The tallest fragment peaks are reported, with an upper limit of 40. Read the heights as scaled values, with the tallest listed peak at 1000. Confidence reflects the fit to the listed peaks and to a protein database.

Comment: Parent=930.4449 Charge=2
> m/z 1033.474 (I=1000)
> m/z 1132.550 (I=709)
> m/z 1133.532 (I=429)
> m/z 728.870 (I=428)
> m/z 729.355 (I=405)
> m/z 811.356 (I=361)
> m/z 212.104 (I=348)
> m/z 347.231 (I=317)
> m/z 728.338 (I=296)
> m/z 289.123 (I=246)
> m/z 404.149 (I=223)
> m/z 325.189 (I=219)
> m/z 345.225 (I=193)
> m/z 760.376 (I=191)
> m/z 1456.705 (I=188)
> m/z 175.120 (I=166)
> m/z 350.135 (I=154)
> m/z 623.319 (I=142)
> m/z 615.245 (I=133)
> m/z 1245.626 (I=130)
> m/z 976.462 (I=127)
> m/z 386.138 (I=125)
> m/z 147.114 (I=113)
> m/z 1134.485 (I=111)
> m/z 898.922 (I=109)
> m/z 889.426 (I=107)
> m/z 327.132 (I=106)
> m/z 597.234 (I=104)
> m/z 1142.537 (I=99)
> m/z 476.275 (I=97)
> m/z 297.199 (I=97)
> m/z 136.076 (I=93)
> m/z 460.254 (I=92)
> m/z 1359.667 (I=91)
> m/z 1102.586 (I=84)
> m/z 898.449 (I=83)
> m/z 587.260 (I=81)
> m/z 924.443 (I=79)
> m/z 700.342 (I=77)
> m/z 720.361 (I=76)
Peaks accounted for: 175.120: y(1), 345.225: y(3), 460.254: y(4), 623.319: y(5), 760.376: y(6), 889.426: y(7), 976.462: y(8), 1033.474: y(9), 1132.550: y(10), 1245.626: y(11), 1359.667: y(12), 1456.705: y(13), 728.870: y(13)^2, 289.123: b(2), 404.149: b(3), 615.245: b(5), 728.338: b(6), 720.361: y(13)-NH3^2, 386.138: b(3)-H2O, 597.234: b(5)-H2O, 212.104: internal-PN, 325.189: internal-PNI, 327.132: internal-DPN, 136.076: Y immonium
What it could be:
- (fo)-IM(ox)DPNIVGSEHYDVAR | 85%
Mods: formylation on the N-terminus and oxidation on M2; Monoisotopic mass: 1858.8520 Da; From protein: ATP synthase F(1) complex subunit beta, mitochondrial (ATP5F1B, P06576); Location: 407-422

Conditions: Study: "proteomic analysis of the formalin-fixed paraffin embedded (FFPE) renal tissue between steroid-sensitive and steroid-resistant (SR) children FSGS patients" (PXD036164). Material from Homo sapiens was analysed. The sample: material: kidney biopsy, formalin-fixed paraffin-embedded; clinical group: focal segmental glomerulosclerosis (children). The peptides come from proteins digested with trypsin. Note that the data were acquired on Q Exactive HF with HCD fragmentation.